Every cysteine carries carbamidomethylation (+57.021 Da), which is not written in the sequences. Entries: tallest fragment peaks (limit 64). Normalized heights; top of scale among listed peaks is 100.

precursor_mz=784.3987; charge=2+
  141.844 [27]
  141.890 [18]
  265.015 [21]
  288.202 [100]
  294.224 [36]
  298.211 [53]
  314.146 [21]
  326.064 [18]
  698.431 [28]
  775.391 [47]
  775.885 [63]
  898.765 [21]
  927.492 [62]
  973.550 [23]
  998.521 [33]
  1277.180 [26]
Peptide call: QGQQQAGGDGK(+4.03)TEQK(+4.03)
Confidence: 85%
Modified residues: a SILAC label on K11 and a SILAC label on K15 | Elemental formula: C61H94[2H]8N22O26 | Backbone bonds with an ion: 4 of 14 | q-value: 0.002 | Observed mass: 1566.783 Da | Stretches of unproven order: Q1-Q3, G7-D9, G10-K15
Peak identities:
  141.844 [27] ?
  141.890 [18] ?
  265.015 [21] ?
  288.202 [100] ?
  294.224 [36] ?
  298.211 [53] ?
  314.146 [21] b3
  326.064 [18] ?
  698.431 [28] y6
  775.391 [47] precursor-H2O^2
  775.885 [63] precursor-NH3^2
  898.765 [21] ?
  927.492 [62] y9
  973.550 [23] ?
  998.521 [33] y10
  1277.180 [26] ?

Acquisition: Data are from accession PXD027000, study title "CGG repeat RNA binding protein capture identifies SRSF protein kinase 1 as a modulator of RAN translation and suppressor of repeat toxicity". The sample originates from Homo sapiens. Sample conditions: strain: HEK293T; material: cells; extract: FLAG pull-down of PP7-tagged RNA. Enzyme: trypsin. MS/MS on Orbitrap Fusion, fragmentation by HCD.